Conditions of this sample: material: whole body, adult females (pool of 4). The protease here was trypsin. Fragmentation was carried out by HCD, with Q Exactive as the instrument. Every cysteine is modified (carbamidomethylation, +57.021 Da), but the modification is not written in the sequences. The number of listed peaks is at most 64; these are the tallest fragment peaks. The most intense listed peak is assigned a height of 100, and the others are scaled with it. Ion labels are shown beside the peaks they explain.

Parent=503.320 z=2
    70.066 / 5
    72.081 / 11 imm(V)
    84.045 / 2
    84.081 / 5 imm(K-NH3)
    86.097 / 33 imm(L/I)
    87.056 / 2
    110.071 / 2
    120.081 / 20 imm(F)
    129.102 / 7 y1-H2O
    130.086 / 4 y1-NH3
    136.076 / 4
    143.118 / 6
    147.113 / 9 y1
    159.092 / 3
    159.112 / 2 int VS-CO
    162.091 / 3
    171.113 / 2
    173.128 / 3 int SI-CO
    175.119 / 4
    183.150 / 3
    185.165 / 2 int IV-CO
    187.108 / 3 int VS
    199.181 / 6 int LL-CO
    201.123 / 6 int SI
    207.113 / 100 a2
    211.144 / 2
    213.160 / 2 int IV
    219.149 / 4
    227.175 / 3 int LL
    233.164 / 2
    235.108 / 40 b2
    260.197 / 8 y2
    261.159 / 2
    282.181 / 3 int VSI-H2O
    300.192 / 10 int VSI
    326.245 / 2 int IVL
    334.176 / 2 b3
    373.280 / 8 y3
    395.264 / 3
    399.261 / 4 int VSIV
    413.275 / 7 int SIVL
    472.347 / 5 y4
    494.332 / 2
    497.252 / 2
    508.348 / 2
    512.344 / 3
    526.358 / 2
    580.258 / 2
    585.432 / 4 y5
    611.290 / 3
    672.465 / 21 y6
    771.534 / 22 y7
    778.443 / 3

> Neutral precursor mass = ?
M = (m/z − 1.00728) × 2 = 1004.625 Da.

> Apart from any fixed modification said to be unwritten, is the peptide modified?
None.

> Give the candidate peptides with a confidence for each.
SFVSIVLLK
Est. probability: 99%

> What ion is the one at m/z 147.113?
m/z 147.113 = y1; the last residue (K), charge 1+.